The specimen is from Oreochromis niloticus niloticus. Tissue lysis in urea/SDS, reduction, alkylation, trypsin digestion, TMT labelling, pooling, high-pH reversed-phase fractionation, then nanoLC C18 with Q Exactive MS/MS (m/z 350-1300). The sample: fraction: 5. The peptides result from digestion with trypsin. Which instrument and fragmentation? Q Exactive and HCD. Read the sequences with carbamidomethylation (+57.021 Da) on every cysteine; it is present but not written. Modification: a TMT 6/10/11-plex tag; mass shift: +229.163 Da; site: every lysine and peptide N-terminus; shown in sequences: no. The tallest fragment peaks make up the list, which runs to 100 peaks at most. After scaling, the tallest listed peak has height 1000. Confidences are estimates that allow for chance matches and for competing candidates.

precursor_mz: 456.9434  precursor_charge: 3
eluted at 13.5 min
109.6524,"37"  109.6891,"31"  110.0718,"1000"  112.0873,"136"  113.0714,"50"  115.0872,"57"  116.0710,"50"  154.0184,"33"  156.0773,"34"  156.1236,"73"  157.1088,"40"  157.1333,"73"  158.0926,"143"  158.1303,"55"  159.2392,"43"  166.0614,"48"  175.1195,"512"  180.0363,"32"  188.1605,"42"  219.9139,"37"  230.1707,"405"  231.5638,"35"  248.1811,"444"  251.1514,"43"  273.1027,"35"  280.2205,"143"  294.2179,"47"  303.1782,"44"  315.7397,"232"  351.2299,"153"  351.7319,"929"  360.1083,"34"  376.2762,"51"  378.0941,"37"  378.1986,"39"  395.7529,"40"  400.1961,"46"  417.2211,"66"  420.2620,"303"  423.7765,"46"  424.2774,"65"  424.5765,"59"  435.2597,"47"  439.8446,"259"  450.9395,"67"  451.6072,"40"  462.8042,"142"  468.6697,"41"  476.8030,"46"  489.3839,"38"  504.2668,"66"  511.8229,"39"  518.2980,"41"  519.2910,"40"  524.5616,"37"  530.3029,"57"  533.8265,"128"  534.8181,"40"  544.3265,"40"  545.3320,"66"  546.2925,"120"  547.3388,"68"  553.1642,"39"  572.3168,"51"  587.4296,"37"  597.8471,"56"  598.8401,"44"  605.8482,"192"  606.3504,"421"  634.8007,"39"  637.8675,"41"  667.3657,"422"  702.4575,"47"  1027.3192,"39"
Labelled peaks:
175.1195	y1 +R
303.1782	y2 +Q
417.2211	y3 +N
530.3029	y4 +L
667.3657	y5 +H
587.4296	b1 +K
294.2179	b1²⁺
702.4575	b2 +D
351.7319	b2²⁺
420.2620	b3²⁺ +H
476.8030	b4²⁺ +L
533.8265	b5²⁺ +N
157.1088	y1-H2O
158.0926	y1-NH3
400.1961	y3-NH3
450.9395	precursor-H2O³⁺
251.1514	int. HL
110.0718	immonium H
112.0873	immonium R-NH3
230.1707	whole tag
Possible identities:
1. KDHLNQR - 99%
Mods: only the fixed ones
Calculated monoisotopic mass: 1367.8039 Da
Error: +3.2 ppm
Share of listed intensity explained: 52%
Backbone bonds with an ion: 6 of 6
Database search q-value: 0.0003
From protein: Wiskott-Aldrich syndrome protein family member (WASF2, I3J1P8)
Position in protein: 184-190
Organism: Oreochromis niloticus
Residues the ladder does not order: none